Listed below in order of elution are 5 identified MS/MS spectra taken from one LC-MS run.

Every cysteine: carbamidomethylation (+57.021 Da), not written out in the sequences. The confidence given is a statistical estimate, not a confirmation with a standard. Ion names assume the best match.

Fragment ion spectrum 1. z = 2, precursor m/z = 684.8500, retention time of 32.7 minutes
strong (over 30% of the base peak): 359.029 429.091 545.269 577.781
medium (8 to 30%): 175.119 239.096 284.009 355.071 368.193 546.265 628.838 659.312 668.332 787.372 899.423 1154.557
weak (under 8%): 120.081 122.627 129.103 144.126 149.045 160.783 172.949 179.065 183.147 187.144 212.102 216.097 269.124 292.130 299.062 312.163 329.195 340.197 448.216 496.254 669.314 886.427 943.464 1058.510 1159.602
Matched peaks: 577.781 y12^2+, 545.269 y5, 787.372 y7, 1154.557 y12, 175.119 y1, 659.312 y6, 368.193 PGGGV internal, 943.464 y9, 496.254 PGGGVQ internal, 212.102 NP internal, 448.216 y4, 187.144 a2, 269.124 PGGG internal
Best candidate: TLPGGGVQNPSADR (99%)
Mods: none; Elemental formula: C56H93N19O21; Theoretical neutral mass: 1367.6793 Da; Precursor error: +4.5 ppm; Explained intensity: 48%

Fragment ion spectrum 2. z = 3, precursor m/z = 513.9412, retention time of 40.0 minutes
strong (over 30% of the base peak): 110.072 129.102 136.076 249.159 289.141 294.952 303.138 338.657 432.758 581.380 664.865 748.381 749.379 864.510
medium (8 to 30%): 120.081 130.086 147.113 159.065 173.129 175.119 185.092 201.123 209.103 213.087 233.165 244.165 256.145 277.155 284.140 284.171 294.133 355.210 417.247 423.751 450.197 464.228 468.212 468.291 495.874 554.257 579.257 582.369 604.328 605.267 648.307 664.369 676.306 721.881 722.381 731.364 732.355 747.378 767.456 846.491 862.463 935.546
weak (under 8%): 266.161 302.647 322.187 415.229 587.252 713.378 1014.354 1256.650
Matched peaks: 864.510 y7, 303.138 b6^2+, 432.758 y7^2+, 110.072 imm(H), 129.102 y1-H2O, 338.657 b7^2+, 581.380 y5, 664.865 y12^2+ M+1, 676.306 b7, 468.291 y4, 284.171 y2, 147.113 y1, 664.369 y12^2+, 767.456 y6, 722.381 y13^2+ M+1, 721.881 y13^2+, 605.267 b6, 935.546 y8, 284.140 PW internal, 213.087 b2, 294.133 b6-H2O^2+, 130.086 y1-NH3, 355.210 y3, 256.145 PW-CO internal, 185.092 a2, 450.197 b5-H2O, 648.307 a7, 468.212 b5, 209.103 HA internal, 266.161 y2-H2O, 1256.650 b12, 322.187 LAH internal, 587.252 b6-H2O
Best candidate: PN[+0.9840]GPTHAPWLLAHK (99%)
Mods: deamidation on N2; Elemental formula: C72H106N20O18; Theoretical neutral mass: 1538.7994 Da; Precursor error: +1.5 ppm; Explained intensity: 54%

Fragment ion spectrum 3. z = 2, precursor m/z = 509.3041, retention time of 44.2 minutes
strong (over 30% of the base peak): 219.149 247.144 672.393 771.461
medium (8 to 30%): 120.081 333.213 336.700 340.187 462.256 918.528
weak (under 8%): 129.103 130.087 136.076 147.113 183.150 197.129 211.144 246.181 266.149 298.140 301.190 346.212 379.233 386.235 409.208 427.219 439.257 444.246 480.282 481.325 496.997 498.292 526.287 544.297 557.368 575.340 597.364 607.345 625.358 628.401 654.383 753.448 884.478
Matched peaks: 672.393 y6, 247.144 b2, 219.149 a2, 771.461 y7, 120.081 imm(F), 336.700 y6^2+, 340.187 PLE internal, 333.213 y3, 918.528 y8, 462.256 y4, 427.219 PLES internal, 526.287 PLESV internal, 575.340 y5, 211.144 PL internal, 183.150 PL-CO internal, 346.212 b3, 147.113 y1, 654.383 y6-H2O, 386.235 y7^2+, 129.103 y1-H2O, 444.246 y4-H2O, 753.448 y7-H2O, 197.129 VP internal, 246.181 y2, 439.257 VPLE internal, 130.087 y1-NH3
Best candidate: VFVPLESVK (99%)
Mods: none; Elemental formula: C49H80N10O13; Theoretical neutral mass: 1016.5906 Da; Precursor error: +3.0 ppm; Explained intensity: 93%

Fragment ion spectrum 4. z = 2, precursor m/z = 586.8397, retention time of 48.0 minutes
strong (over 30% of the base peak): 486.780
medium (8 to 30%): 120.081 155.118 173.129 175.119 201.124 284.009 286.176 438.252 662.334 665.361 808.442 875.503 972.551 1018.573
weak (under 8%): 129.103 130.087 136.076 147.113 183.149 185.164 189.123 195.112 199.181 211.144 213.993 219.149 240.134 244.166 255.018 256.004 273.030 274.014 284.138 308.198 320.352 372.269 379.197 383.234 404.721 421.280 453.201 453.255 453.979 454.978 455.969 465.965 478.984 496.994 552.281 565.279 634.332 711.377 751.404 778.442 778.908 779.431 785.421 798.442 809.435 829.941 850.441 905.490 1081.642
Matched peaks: 486.780 y8^2+, 875.503 y7, 438.252 y7^2+, 173.129 a2, 972.551 y8, 665.361 y5, 175.119 y1, 201.124 b2, 778.442 y6, 552.281 y4, 183.149 LP-CO internal, 211.144 LP internal, 308.198 LPP internal, 136.076 imm(Y), 421.280 LPPL internal, 195.112 PP internal
Best candidate: SLPPLIVYDR (99%)
Mods: none; Elemental formula: C55H89N13O15; Theoretical neutral mass: 1171.6601 Da; Precursor error: +4.0 ppm; Explained intensity: 56%

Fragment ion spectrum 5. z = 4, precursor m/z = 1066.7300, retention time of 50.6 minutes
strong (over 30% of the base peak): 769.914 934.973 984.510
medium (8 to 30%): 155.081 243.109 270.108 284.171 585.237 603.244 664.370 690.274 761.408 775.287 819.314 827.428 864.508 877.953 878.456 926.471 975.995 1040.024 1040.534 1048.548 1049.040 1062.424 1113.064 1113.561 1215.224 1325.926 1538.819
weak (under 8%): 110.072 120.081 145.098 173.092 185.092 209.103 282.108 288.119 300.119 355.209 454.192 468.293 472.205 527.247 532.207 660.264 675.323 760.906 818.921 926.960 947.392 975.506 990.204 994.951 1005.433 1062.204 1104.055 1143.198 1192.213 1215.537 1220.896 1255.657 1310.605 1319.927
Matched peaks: 769.914 y14^2+, 934.973 y17^2+, 984.510 y18^2+, 864.508 y7, 1113.561 y20^2+ M+1, 1040.534 y19-NH3^2+ M+1, 155.081 GP internal, 761.408 y14-NH3^2+, 878.456 y16^2+ M+1, 284.171 y2, 1048.548 y19^2+, 827.428 y15^2+, 1040.024 y19-NH3^2+, 1113.064 y20^2+, 926.471 y17-NH3^2+, 1538.819 y14, 877.953 y16^2+, 975.995 y18-NH3^2+, 664.370 y12^2+, 243.109 QN internal, 1104.055 y20-H2O^2+, 110.072 imm(H), 760.906 y14-H2O^2+, 660.264 PSMSEQ internal, 355.209 y3, 185.092 PS internal, 282.108 DPS-H2O internal, 300.119 DPS internal, 468.293 y4, 532.207 PSMSE internal, 120.081 imm(F), 209.103 HA internal, 975.506 y18-H2O^2+, 818.921 y15-NH3^2+
Best candidate: [+42.0106]-TDPSMSEQDWSAIQNFCEQVNTDPNGPTHAPWLLAHK (90%)
Mods: acetylation on the N-terminus; Elemental formula: C185H271N51O62S2; Theoretical neutral mass: 4262.9062 Da; Precursor error: -3.6 ppm; Explained intensity: 68%

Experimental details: Material from Homo sapiens was analysed. Dissociation method: HCD.